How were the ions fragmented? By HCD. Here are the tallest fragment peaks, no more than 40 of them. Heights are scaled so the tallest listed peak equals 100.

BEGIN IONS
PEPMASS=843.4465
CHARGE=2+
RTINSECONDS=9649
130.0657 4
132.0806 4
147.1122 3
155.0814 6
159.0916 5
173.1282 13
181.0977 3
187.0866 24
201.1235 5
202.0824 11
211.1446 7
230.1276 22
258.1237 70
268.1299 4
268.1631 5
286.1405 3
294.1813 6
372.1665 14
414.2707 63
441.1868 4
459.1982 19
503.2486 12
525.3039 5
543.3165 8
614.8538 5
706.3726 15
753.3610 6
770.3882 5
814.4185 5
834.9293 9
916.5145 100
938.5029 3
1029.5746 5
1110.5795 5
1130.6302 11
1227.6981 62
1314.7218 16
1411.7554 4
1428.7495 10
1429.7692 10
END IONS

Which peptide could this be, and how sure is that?
AWNSPTLPIYEPGLK (confident)

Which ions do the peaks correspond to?
m/z 916.5145: y8
m/z 258.1237: b2
m/z 414.2707: y4
m/z 1227.6981: y11
m/z 230.1276: a2
m/z 459.1982: b4
m/z 1314.7218: y12
m/z 706.3726: y6
m/z 372.1665: b3
m/z 503.2486: int(PIYE)
m/z 202.0824: int(NS)
m/z 1130.6302: y10
m/z 1428.7495: y13
m/z 834.9293: prec-NH3(2+)
m/z 543.3165: y5
m/z 211.1446: int(LP)
m/z 155.0814: int(PG)
m/z 753.3610: b7-NH3
m/z 525.3039: y5-H2O
m/z 159.0916: imm W
m/z 770.3882: b7
m/z 268.1631: int(PGL)
m/z 1411.7554: y13-NH3
m/z 441.1868: b4-H2O
m/z 268.1299: int(SPT-H2O)
m/z 147.1122: y1
m/z 286.1405: int(SPT)

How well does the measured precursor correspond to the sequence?
The mass error is -2.4 ppm, as the calculated m/z is 843.4485.

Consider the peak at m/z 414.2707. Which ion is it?
m/z 414.2707, ion y4, the last 4 residues (PGLK), charge 1+.